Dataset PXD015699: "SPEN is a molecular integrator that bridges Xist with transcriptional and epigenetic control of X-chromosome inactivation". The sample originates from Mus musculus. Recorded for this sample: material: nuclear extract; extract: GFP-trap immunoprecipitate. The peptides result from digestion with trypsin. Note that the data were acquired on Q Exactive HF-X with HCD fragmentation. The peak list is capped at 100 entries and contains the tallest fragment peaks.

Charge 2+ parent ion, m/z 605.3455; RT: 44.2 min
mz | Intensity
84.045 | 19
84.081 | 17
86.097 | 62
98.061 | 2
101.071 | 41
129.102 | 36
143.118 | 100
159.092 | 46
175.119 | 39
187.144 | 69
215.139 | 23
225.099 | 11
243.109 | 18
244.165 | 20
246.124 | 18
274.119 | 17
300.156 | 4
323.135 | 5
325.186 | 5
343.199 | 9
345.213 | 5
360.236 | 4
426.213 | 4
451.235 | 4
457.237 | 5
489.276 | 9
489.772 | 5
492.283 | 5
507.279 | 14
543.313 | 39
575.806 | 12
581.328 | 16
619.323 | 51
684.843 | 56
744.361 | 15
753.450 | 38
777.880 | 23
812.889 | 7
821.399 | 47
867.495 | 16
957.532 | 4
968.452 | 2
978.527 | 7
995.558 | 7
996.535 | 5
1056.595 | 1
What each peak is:
- y(2) +PK, 244.165
- y(3) +T, 345.213
- y(5) +PT, 543.313
- y(7) +PL, 753.450
- y(8) +N, 867.495
- y(9) +Q, 995.558
- b(2) +TL, 215.139
- b(3) +Q, 343.199
- b(4) +N, 457.237
- y(1)-H2O, 129.102
- y(9)-NH3, 978.527
- y(9)-H2O++, 489.276
- y(9)-NH3++, 489.772
- b(3)-H2O, 325.186
- a(2), 187.144
- internal PTT, 300.156
- Imm-Q-NH3, 84.045
- Imm-K-NH3, 84.081
- Imm-L/I, 86.097
- Imm-Q, 101.071
Rank 1: TLQNPLPTTPK (99%)
PTMs: none; Formula: C54H92N14O17; Error: -0.0 ppm; Bond coverage: 6 of 10; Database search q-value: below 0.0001